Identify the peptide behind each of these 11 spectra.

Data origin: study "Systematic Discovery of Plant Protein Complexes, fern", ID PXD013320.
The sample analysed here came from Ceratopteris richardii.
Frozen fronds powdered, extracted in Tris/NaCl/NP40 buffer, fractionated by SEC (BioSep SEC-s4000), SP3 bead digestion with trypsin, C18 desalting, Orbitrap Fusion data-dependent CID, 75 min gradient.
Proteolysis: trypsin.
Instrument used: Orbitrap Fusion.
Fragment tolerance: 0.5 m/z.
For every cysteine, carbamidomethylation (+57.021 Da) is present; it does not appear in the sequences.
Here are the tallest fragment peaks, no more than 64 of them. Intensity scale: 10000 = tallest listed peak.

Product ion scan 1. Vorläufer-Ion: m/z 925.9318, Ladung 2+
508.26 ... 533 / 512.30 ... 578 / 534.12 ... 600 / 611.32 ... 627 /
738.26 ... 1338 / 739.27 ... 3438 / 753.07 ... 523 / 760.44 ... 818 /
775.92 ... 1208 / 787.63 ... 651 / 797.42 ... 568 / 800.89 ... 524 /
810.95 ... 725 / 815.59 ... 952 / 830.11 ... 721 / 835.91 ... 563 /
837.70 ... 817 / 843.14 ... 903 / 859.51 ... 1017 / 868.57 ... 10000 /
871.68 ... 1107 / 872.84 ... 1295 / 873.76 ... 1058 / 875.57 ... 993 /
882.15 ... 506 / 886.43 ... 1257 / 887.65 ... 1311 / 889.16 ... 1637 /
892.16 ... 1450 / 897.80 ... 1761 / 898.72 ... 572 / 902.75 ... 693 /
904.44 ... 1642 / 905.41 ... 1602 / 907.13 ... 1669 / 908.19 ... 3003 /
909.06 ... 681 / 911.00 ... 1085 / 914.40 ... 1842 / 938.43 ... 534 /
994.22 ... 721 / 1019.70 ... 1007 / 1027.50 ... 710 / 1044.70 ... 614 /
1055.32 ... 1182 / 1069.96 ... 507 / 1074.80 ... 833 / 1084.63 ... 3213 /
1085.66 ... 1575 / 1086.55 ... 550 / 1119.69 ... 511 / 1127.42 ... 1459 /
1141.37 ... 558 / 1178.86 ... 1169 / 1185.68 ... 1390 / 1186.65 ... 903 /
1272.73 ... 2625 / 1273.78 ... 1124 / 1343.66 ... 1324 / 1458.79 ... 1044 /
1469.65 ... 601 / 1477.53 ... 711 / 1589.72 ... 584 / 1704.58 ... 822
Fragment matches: b(5) = 508.26; y(4) = 512.30; y(5) = 611.32; b(14)(2+) = 739.27; y(8) = 1027.50; y(9) = 1084.63; y(9)+i = 1085.66; y(10) = 1185.68; y(10)+i = 1186.65; y(11) = 1272.73; y(11)+i = 1273.78; y(12) = 1343.66; y(13) = 1458.79; b(15) = 1589.72; b(16) = 1704.58
Match: SAAYDASTGTWEVHLDK, 99%
Theoretical neutral mass: 1849.8483 Da
Mass error: +0.4 ppm
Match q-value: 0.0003

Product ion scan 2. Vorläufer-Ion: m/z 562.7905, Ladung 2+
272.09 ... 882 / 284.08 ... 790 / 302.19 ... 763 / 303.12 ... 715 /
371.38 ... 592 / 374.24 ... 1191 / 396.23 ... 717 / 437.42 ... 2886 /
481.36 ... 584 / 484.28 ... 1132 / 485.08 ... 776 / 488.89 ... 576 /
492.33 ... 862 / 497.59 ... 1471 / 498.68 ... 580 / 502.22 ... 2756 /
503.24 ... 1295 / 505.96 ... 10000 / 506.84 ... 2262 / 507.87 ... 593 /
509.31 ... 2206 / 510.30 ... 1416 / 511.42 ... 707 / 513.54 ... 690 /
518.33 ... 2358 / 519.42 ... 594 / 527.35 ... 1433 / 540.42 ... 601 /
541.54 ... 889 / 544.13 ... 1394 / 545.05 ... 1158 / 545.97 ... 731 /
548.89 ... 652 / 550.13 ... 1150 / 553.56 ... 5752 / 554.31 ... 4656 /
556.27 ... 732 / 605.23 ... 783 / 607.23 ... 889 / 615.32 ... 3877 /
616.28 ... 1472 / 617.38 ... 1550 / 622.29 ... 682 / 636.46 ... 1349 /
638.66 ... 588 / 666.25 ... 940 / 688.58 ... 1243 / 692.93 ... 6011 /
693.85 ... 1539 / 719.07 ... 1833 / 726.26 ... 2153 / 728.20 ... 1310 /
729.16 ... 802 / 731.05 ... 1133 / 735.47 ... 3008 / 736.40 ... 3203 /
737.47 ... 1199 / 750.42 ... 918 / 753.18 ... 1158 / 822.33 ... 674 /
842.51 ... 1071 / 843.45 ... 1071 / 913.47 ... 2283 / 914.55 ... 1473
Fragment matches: y(2) = 272.09; y(3) = 371.38; y(9)(2+) = 481.36; y(4) = 518.33; y(4)+i = 519.42; precursor-18(2+) = 553.56; b(6) = 607.23; y(5) = 617.38; y(6) = 688.58; b(7)-18 = 736.40; b(7)-18+i = 737.47
Match: YGSEAVFVPR, 99%
Theoretical neutral mass: 1123.5662 Da
Mass error: +0.2 ppm
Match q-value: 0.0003

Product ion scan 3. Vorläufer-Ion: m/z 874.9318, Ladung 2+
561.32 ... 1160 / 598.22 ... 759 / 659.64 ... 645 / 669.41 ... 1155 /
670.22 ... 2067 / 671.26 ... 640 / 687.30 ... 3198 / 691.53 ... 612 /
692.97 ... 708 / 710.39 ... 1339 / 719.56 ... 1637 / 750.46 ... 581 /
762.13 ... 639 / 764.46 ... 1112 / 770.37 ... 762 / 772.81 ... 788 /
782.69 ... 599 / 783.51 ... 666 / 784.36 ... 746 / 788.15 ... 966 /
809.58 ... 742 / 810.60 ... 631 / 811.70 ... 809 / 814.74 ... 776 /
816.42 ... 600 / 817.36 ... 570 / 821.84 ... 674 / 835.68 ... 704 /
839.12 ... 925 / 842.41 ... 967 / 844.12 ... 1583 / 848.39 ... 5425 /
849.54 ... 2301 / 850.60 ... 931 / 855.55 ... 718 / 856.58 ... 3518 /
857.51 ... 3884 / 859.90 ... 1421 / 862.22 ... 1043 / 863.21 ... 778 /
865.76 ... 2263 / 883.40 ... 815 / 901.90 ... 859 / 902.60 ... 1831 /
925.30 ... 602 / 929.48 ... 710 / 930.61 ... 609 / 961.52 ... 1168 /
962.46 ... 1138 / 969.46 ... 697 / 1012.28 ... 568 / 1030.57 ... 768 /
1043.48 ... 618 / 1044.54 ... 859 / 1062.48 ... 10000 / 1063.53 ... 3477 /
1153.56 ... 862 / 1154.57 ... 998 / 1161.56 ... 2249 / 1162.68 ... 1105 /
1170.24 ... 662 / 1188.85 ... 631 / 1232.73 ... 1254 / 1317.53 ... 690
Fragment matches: y(5) = 561.32; b(7)-18 = 669.41; b(7)-17 = 670.22; b(7)-17+i = 671.26; b(7) = 687.30; y(7) = 719.56; b(8)-18 = 770.37; b(8) = 788.15; y(8) = 848.39; y(8)+i = 849.54; precursor-18(2+) = 865.76; b(9)-18 = 883.40; y(9) = 961.52; b(10) = 1030.57; y(10)-18 = 1044.54; y(10) = 1062.48; y(10)+i = 1063.53; y(11) = 1161.56; y(11)+i = 1162.68; y(12) = 1232.73; b(13) = 1317.53
Match: DATNDAVTIESAEATLK, 99%
Theoretical neutral mass: 1747.8476 Da
Mass error: +0.8 ppm
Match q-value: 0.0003

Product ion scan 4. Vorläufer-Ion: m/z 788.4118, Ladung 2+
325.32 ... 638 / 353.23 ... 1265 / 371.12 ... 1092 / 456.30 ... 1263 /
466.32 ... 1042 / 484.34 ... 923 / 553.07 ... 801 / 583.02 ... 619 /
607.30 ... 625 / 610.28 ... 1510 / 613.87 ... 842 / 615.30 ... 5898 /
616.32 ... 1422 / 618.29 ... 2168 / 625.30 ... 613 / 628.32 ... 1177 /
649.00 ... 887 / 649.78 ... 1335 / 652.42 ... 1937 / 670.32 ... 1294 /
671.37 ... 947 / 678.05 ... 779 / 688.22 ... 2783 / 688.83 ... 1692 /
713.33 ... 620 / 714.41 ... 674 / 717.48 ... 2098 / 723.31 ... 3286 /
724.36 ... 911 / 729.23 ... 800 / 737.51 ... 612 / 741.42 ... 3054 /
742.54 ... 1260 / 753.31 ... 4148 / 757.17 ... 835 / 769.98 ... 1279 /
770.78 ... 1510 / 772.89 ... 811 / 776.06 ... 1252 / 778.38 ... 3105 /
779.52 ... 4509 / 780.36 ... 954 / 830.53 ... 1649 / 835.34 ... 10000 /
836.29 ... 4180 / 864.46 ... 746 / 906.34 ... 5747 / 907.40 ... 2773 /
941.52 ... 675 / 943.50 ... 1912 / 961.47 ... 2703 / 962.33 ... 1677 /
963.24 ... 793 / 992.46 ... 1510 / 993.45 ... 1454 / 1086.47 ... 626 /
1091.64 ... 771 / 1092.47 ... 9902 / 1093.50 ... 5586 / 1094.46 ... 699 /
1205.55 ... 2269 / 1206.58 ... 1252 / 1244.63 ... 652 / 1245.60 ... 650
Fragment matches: b(4)-18 = 353.23; b(4) = 371.12; a(5) = 456.30; b(5)-18 = 466.32; b(5) = 484.34; y(7) = 615.30; y(7)+i = 616.32; b(6)-18 = 652.42; b(6) = 670.32; a(7) = 713.33; b(7)-18 = 723.31; b(7)-18+i = 724.36; b(7) = 741.42; b(7)+i = 742.54; y(8) = 778.38; precursor-18(2+) = 779.52; y(9) = 835.34; y(9)+i = 836.29; y(10) = 906.34; y(10)+i = 907.40; b(9)-18 = 943.50; b(9) = 961.47; b(9)+i = 962.33; y(11) = 1092.47; y(11)+i = 1093.50; y(12) = 1205.55; y(12)+i = 1206.58; b(12) = 1244.63
Match: IGSIIWAGYPGEAGGK, 90%
Theoretical neutral mass: 1574.8093 Da
Mass error: -0.2 ppm
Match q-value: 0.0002

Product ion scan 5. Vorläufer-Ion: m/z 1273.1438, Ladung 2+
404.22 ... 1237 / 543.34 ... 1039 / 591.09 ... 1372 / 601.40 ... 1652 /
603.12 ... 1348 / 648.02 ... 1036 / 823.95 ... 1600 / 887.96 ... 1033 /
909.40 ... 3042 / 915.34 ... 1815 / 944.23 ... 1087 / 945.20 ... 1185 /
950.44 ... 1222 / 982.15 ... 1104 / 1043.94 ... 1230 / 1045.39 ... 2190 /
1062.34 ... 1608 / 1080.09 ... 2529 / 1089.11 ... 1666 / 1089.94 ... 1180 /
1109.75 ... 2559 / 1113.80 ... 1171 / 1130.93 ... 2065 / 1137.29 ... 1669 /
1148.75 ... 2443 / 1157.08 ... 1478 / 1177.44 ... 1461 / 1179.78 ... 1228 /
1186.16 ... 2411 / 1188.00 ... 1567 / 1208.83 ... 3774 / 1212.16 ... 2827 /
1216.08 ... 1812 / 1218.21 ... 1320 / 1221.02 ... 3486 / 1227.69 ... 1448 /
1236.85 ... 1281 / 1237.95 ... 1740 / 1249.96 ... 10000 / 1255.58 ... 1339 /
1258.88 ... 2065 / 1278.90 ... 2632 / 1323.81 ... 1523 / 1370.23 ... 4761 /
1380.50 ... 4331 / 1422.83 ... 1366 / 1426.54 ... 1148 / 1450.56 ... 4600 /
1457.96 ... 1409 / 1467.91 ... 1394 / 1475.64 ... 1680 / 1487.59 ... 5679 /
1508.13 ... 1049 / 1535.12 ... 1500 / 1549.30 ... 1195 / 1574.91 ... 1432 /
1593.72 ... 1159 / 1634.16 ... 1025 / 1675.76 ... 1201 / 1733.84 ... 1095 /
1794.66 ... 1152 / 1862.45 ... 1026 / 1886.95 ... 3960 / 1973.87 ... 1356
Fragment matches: y(5) = 601.40; y(19)(2+) = 1080.09; y(13) = 1574.91; y(14) = 1675.76
Match: DGTLPDPSSTDNQEFQIVLSIIR, 90%
Theoretical neutral mass: 2544.2708 Da
Mass error: +0.9 ppm
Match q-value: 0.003

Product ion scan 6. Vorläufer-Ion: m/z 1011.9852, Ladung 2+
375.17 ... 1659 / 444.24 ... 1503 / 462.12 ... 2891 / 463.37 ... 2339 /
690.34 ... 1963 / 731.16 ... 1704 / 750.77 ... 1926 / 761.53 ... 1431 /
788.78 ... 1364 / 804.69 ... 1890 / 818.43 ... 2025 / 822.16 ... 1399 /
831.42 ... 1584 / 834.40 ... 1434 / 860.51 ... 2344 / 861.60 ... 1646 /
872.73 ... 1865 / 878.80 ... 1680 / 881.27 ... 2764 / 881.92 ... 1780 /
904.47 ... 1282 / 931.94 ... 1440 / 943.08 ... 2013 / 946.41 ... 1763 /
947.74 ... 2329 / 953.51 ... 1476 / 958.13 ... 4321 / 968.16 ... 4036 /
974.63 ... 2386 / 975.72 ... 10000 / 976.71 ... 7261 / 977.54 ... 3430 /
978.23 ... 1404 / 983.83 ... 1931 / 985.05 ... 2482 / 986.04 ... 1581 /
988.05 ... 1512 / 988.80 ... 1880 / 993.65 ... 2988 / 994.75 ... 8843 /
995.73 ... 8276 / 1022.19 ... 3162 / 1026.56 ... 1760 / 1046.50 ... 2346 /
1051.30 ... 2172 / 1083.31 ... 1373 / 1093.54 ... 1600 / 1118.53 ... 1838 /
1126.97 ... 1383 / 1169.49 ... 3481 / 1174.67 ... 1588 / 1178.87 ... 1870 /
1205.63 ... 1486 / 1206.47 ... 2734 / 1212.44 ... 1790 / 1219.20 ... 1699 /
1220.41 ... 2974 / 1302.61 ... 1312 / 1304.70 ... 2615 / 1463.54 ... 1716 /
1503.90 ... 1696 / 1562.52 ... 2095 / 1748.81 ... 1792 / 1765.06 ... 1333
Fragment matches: y(3) = 375.17; y(4)-18 = 444.24; y(4) = 462.12; y(6) = 690.34; y(7) = 818.43; b(8)-18 = 831.42; y(9) = 1046.50; y(11) = 1174.67; b(12) = 1205.63; y(12) = 1302.61
Match: YVSGGEQQGADLQEVSVEK, 90%
Theoretical neutral mass: 2021.9542 Da
Mass error: +0.8 ppm
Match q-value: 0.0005

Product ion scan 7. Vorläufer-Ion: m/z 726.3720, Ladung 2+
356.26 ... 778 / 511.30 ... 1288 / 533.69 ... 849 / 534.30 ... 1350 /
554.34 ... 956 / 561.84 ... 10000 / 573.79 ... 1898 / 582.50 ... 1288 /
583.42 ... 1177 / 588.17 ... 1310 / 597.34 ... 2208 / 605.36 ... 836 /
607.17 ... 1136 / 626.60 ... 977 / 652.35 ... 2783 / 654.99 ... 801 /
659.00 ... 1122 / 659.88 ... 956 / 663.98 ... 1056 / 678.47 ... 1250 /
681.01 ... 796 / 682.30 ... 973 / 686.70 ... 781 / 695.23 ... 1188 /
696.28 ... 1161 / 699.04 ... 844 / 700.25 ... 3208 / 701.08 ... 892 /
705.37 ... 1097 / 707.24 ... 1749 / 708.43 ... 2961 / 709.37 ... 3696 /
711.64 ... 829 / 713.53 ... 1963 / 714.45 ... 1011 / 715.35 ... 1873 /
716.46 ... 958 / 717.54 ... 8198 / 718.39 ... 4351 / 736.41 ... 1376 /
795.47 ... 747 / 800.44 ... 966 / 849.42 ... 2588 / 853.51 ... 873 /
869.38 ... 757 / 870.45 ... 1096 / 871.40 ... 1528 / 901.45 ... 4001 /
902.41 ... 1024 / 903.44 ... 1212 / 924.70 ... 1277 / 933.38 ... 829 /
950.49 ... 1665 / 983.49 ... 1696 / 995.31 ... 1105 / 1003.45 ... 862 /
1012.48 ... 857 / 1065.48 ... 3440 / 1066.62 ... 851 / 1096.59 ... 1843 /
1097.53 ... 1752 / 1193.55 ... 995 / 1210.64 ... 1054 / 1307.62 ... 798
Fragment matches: b(3) = 356.26; a(5) = 554.34; b(5) = 582.50; y(11)(2+) = 605.36; y(6) = 652.35; y(7)-18 = 705.37; precursor-18(2+) = 717.54; b(7) = 800.44; b(8)-18 = 869.38; y(8) = 870.45; y(9) = 983.49; y(10) = 1096.59
Match: NQIILFASSEDSK, 90%
Theoretical neutral mass: 1450.7304 Da
Mass error: -0.6 ppm
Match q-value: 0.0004

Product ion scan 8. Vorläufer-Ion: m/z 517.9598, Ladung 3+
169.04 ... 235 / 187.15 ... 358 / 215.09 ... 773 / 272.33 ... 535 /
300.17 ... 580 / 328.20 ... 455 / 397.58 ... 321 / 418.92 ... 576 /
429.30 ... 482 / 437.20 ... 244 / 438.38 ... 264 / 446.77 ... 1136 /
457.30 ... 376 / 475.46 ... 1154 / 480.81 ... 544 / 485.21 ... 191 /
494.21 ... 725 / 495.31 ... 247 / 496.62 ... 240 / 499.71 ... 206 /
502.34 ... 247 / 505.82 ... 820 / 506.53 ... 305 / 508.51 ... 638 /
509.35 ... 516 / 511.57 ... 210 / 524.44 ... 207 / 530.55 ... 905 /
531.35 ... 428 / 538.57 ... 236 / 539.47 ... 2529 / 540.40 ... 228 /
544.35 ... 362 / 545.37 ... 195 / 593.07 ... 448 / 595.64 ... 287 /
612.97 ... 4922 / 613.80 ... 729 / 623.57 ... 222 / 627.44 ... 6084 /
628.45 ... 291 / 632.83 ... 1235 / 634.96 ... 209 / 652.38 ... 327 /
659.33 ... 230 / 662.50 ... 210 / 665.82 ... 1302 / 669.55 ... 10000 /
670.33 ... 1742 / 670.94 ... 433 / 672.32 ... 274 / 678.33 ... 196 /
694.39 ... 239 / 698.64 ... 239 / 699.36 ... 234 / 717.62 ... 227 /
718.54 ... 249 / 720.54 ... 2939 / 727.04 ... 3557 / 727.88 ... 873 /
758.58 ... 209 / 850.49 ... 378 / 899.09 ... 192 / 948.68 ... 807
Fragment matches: a(2) = 187.15; b(2) = 215.09; a(3) = 300.17; b(3) = 328.20; y(12)(3+) or b(8)-18(2+) = 446.77; y(9)(2+) = 475.46; y(10)(2+) = 539.47; y(11)(2+) = 612.97; y(12)(2+) = 669.55; y(13)(2+) = 727.04
Match: VDLFQIHGPALSVR, 99%
Theoretical neutral mass: 1550.8569 Da
Mass error: +0.4 ppm
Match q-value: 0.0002

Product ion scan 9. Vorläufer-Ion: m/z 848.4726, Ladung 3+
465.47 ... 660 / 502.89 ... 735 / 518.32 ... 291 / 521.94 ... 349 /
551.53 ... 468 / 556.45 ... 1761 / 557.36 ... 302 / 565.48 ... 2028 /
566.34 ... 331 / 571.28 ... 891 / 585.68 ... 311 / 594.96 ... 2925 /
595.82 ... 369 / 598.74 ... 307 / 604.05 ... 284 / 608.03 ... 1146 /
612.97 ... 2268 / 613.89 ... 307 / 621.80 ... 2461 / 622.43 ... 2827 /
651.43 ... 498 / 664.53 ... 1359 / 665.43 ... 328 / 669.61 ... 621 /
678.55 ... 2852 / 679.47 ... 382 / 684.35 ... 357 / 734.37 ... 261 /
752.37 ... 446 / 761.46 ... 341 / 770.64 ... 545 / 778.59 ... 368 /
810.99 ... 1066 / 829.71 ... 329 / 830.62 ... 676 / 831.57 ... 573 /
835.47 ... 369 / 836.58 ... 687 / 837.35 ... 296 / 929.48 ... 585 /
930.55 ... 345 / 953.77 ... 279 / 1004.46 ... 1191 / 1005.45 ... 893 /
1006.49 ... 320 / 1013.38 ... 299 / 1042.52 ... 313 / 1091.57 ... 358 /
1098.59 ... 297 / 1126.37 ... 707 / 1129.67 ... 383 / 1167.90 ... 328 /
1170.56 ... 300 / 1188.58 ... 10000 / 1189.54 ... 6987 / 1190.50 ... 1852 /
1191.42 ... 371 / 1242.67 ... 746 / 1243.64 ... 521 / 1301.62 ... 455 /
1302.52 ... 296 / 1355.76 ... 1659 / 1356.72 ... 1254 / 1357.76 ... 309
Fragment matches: y(4) = 518.32; b(12)-18(2+) = 556.45; b(12)(2+) = 565.48; y(10)(2+) = 594.96; b(13)-18(2+) = 612.97; b(13)(2+) = 621.80; b(14)(2+) = 678.55; b(16)(2+) = 770.64; y(23)(3+) = 810.99; y(8) = 1004.46; y(8)+i = 1005.45; b(11) = 1042.52; y(9) = 1091.57; y(10)-18 = 1170.56; y(10) = 1188.58; y(10)+i = 1189.54; b(13) = 1242.67; b(13)+i = 1243.64; y(11) = 1301.62; y(11)+i = 1302.52; b(14) = 1355.76; b(14)+i = 1356.72
Match: IPGTGLVHAPVSLLPSPFLESHFK, 90%
Theoretical neutral mass: 2542.3948 Da
Mass error: +0.5 ppm
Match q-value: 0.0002

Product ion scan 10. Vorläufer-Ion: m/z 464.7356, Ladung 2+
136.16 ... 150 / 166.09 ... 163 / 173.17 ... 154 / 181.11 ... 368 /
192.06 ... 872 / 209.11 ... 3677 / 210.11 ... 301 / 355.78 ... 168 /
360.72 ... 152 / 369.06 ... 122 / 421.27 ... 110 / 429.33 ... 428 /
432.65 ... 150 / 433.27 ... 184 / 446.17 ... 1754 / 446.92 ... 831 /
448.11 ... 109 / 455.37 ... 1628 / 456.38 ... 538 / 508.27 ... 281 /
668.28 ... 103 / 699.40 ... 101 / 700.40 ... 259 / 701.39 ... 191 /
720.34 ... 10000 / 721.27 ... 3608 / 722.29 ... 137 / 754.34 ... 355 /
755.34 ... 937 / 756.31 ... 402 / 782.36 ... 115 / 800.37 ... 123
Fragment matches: a(2) = 181.11; b(2)-17 = 192.06; b(2) = 209.11; y(7)(2+) = 429.33; y(6) = 720.34; y(6)+i = 721.27; b(7) = 754.34
Match: AHPDSFVR, 99%
Theoretical neutral mass: 927.4563 Da
Mass error: +0.4 ppm
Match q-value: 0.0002

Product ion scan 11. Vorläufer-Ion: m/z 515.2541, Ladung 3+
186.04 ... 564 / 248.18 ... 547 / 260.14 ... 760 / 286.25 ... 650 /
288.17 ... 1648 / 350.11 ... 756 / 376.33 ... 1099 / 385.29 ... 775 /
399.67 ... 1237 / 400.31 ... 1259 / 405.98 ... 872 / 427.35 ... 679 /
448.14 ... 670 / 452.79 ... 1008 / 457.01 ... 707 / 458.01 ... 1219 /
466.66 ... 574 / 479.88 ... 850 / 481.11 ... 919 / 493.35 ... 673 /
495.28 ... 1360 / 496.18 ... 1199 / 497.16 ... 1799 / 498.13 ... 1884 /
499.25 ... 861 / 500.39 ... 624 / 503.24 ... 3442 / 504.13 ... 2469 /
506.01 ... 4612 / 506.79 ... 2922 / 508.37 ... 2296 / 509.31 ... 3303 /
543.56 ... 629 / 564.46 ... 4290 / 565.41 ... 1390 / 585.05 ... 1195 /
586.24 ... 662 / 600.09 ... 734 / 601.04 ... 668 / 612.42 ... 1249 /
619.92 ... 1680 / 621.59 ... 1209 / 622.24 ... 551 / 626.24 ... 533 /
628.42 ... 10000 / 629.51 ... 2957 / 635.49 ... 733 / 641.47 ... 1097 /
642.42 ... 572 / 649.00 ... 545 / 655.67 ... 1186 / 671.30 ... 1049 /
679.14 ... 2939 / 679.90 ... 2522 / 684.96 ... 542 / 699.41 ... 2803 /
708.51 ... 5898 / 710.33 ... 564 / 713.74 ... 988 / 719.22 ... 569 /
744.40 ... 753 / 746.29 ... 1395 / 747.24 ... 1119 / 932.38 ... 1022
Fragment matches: y(2)-18 = 186.04; y(4) = 376.33; y(7)(2+) = 399.67; y(5)-18 = 495.28; b(5) = 503.24; precursor-18(3+) = 509.31; b(11)(2+) = 585.05; y(6) = 612.42; b(12)(2+) = 635.49; b(13)(2+) = 671.30; b(14)(2+) or y(14)-18(2+) = 699.41; y(14)(2+) = 708.51; b(8) = 746.29; b(9) = 932.38
Match: KSESAAGDWVHTAGK, 99%
Theoretical neutral mass: 1542.7427 Da
Mass error: -1.4 ppm
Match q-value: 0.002